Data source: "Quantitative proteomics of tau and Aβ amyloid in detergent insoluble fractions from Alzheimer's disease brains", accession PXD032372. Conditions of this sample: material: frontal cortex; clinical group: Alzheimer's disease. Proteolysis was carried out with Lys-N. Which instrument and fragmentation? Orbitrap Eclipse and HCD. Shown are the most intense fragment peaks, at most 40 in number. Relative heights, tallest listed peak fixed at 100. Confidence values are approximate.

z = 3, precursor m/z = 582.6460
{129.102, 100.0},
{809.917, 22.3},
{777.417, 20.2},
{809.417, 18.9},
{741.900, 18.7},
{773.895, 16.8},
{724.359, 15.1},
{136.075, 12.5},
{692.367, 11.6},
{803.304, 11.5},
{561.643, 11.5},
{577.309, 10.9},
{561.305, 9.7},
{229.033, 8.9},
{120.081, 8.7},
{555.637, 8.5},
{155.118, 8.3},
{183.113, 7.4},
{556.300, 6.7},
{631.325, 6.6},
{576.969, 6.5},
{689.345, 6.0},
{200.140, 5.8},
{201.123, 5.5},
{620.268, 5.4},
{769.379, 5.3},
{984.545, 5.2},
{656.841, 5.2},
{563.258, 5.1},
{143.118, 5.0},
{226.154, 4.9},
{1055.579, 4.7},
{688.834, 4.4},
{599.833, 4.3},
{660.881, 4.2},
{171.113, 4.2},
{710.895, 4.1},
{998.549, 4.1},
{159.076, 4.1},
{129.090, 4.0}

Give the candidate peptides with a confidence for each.
#1 KAVADAIRTSLGPKGM[Oxidation]D | 99%

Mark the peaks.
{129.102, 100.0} none,
{809.917, 22.3} y16++ M+1,
{777.417, 20.2} y16-CH4SO++,
{809.417, 18.9} y16++,
{741.900, 18.7} y15-CH4SO++,
{773.895, 16.8} y15++,
{724.359, 15.1} y14++,
{136.075, 12.5} none,
{692.367, 11.6} none,
{803.304, 11.5} none,
{561.643, 11.5} none,
{577.309, 10.9} none,
{561.305, 9.7} none,
{229.033, 8.9} none,
{120.081, 8.7} none,
{555.637, 8.5} none,
{155.118, 8.3} none,
{183.113, 7.4} b2-NH3,
{556.300, 6.7} b6,
{631.325, 6.6} y12++,
{576.969, 6.5} precursor-NH3+++,
{689.345, 6.0} none,
{200.140, 5.8} b2,
{201.123, 5.5} none,
{620.268, 5.4} y6,
{769.379, 5.3} none,
{984.545, 5.2} none,
{656.841, 5.2} y13-CH4SO++,
{563.258, 5.1} y5,
{143.118, 5.0} none,
{226.154, 4.9} none,
{1055.579, 4.7} none,
{688.834, 4.4} y13++,
{599.833, 4.3} none,
{660.881, 4.2} none,
{171.113, 4.2} none,
{710.895, 4.1} none,
{998.549, 4.1} none,
{159.076, 4.1} none,
{129.090, 4.0} none

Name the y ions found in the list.
y5, y6, y12, y13, y14, y15 and y16.

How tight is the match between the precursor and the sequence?
The error is +1.1 ppm, given a calculated m/z of 582.6453.

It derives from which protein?
T-complex protein 1 subunit delta (CCT4, P50991), residues 42 to 58.